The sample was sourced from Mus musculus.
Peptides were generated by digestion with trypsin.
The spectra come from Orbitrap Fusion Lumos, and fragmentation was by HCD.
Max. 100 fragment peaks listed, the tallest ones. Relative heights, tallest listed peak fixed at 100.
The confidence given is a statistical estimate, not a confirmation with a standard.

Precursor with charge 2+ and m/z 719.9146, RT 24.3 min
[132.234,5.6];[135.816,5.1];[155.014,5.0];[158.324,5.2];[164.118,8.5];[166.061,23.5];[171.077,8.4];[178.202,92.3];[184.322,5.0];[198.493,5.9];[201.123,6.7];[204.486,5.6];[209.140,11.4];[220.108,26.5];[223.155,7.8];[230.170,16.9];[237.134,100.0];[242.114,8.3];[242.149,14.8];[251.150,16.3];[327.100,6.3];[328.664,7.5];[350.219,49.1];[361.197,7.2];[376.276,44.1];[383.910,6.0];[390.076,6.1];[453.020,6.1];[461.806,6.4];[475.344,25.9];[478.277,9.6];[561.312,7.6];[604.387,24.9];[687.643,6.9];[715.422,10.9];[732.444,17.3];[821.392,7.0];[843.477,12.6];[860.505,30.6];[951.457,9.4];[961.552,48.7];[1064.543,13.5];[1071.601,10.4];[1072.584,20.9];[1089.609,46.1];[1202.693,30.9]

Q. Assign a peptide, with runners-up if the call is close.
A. VHLQTQQEVK(tmt) [99%]

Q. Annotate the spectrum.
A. 209.14 [a2]; 223.16 [int. HL-CO]; 230.17 [intact tag]; 237.13 [b2]; 242.15 [int. LQ]; 251.15 [int. HL]; 350.22 [b3]; 376.28 [y1]; 475.34 [y2]; 478.28 [b4]; 561.31 [b5-H2O]; 604.39 [y3]; 715.42 [y4-NH3]; 732.44 [y4]; 843.48 [y5-NH3]; 860.51 [y5]; 961.55 [y6]; 1071.60 [y7-H2O]; 1072.58 [y7-NH3]; 1089.61 [y7]; 1202.69 [y8]